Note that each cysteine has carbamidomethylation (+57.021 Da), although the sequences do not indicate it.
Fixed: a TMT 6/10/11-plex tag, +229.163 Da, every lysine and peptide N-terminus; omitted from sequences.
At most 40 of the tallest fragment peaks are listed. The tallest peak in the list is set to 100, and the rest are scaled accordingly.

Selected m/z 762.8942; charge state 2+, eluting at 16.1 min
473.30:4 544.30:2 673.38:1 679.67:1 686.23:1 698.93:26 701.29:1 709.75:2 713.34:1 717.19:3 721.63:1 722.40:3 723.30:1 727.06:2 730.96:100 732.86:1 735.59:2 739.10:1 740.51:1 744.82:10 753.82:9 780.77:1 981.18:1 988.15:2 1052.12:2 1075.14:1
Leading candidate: M(+15.99)M(+15.99)QAEEAPK (high, 90%)
Modifications: oxidation on M1 and oxidation on M2
Elemental formula: C58[13C]8H111N13[15N]2O21S2
Precursor error: +0.6 ppm
Matched intensity: 8%
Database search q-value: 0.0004
From protein: Calcium-transporting ATPase type 2C member 1 (ATP2C1, P98194)
Residues: 247-255
Fragment assignments:
473.30 y(2)
544.30 y(3)
753.82 prec-H2O 2+

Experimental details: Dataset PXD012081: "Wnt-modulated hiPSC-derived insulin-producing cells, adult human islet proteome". Derived from Homo sapiens. Conditions of this sample: run type: fraction series; material: hiPSC-derived pancreatic endocrine cells and adult pancreatic islets (mixed in TMT pool); extract: basic pH reversed-phase peptide fraction. Enzyme used for proteolysis: trypsin. Fragmentation by CID; spectra measured on Orbitrap Fusion. Fragment masses are of low resolution, good to about 0.5 m/z.